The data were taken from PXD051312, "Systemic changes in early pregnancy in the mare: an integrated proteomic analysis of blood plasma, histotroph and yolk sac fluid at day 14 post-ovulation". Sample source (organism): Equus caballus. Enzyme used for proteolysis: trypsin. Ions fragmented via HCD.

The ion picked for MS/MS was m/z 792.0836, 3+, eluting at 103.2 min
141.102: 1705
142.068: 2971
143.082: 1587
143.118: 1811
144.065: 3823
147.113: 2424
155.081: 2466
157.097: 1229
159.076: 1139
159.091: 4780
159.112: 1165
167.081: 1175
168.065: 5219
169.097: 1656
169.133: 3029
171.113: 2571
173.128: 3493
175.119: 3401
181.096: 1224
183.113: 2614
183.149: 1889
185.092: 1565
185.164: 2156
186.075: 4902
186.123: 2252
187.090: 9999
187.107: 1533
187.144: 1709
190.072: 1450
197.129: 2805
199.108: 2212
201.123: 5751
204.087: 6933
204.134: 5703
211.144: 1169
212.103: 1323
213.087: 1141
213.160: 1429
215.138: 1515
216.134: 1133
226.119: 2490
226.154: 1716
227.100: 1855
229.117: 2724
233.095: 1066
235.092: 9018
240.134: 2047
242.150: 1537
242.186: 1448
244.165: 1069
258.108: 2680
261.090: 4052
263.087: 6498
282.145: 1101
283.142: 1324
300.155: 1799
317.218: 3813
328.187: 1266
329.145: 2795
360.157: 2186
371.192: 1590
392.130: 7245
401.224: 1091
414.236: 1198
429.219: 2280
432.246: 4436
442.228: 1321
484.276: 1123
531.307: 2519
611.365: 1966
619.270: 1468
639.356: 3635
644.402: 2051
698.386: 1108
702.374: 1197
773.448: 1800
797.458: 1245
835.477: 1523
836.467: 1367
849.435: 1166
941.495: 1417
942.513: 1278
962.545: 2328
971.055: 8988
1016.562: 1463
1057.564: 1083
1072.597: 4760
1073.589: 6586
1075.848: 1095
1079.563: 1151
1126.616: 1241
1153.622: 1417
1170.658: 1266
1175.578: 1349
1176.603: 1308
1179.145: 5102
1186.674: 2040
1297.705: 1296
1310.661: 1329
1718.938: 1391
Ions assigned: 147.113 y1 +K, 204.134 y2 +G, 317.218 y3 +I, 159.112 y3²⁺, 432.246 y4 +D, 531.307 y5 +V, 644.402 y6 +L, 773.448 y7 +E, 1016.562 y10 +GSV, 1073.589 y11 +G, 1186.674 y12 +L, 942.513 y19²⁺, 263.087 b2 +MM, 392.130 b3 +E, 186.123 y2-H2O, 187.107 y2-NH3, 414.236 y4-H2O, 1297.705 y13-NH3, 235.092 a2, 242.150 internal VAA, 258.108 internal AAD, 282.145 internal EVA-H2O, 300.155 internal EVA, 328.187 internal LVD, 329.145 internal AAAD, 360.157 internal MEV, 371.192 internal EVAA
ID: MMEVAAADIKQLGGSVELVDIGK 99%
Mods: none
Chemical formula: C102H176N26O34S2
Monoisotopic mass: 2373.2284 Da
Precursor error: +0.3 ppm
Matched intensity: 32%
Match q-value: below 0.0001
Neutral mass: 2373.229 Da
Stretches of unproven order: A5-Q11, G14-V16